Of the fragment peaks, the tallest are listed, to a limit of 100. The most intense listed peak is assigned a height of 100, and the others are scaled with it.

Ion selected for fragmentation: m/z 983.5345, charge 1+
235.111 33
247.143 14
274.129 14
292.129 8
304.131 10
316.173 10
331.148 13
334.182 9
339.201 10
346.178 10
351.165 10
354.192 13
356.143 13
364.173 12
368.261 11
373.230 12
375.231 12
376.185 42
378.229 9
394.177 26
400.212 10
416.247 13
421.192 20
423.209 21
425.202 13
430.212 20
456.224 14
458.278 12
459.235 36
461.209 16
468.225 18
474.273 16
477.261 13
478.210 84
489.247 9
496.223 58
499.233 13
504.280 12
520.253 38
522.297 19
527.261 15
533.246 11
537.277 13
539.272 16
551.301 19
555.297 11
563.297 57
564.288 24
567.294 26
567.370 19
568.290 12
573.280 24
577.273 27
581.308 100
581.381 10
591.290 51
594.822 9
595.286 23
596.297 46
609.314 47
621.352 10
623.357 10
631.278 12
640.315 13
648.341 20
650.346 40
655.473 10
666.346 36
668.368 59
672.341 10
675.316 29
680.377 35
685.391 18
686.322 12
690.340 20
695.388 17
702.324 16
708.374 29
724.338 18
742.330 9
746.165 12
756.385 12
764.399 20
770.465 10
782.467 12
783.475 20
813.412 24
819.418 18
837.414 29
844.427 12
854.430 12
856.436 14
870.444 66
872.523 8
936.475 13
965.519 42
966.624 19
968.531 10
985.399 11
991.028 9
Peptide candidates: {"IGFGSFVEK": 0.60, "LGFGSFVEK": 0.40}
The sequence fits with Ile and with Leu.
Precursor neutral mass: 982.527 Da
Fragment matches for the leading candidate: 292.129 = int. FGS, 316.173 = int. SFV-H2O, 334.182 = int. SFV, 375.231 = y3, 376.185 = int. FVE, 504.280 = y4-H2O, 522.297 = y4, 581.308 = a6, 591.290 = b6-H2O, 609.314 = b6, 648.341 = y6-H2O, 666.346 = y6, 680.377 = a7, 690.340 = b7-H2O, 708.374 = b7, 813.412 = y7, 819.418 = b8-H2O, 837.414 = b8, 870.444 = y8, 965.519 = parent-H2O

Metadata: The origin of the sample is Homo sapiens. Conditions of this sample: material: pancreatic islets; clinical group: non-diabetic donor; treatment: none (untreated); extract: HLA class I-bound peptides (W6/32 immunoprecipitation). There was no protease digestion in this experiment. Measurements were performed with timsTOF SCP as the instrument.